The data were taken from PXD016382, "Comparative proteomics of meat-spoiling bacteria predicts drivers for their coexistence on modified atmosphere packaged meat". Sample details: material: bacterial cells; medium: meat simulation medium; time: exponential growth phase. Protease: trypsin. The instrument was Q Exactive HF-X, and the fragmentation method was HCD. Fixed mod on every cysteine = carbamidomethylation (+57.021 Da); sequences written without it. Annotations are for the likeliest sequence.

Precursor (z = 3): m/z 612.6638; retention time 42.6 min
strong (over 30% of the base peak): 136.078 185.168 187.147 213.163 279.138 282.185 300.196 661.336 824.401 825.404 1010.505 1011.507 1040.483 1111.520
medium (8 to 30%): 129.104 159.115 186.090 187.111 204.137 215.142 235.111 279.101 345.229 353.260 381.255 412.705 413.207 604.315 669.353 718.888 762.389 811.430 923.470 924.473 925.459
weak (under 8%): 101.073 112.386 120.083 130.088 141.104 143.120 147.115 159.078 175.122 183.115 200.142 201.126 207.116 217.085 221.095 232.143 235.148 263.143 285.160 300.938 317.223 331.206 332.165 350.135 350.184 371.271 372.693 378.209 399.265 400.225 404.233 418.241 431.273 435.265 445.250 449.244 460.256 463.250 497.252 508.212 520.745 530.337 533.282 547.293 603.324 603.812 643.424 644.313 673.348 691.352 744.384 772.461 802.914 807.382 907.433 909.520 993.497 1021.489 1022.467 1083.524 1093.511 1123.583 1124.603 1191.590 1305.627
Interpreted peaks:
* 147.115 = y1 +K
* 204.137 = y2 +G
* 317.223 = y3 +I
* 159.115 = y3++
* 530.337 = y5 +VN
* 643.424 = y6 +L
* 772.461 = y7 +E
* 909.520 = y8 +H
* 669.353 = y12++
* 718.888 = y13++ +V
* 811.430 = y15++ +GQ
* 215.142 = b2 +TI
* 400.225 = b4 +GQ
* 129.104 = y1-H2O
* 130.088 = y1-NH3
* 187.111 = y2-NH3
* 300.196 = y3-NH3
* 802.914 = y15-NH3++
* 187.147 = a2
* 101.073 = imm Q
Peptide candidates:
* TIGQVGNEQHELVNIGK 95%
Modifications: none | Precursor mass error: +8.6 ppm | Share of listed intensity explained: 18% | Species: Brochothrix thermosphacta | Peptide ends: one end was not made by the enzyme | Order not fixed by the main ion series: T1-I2, G3-Q4, G6-Q9, V13-N14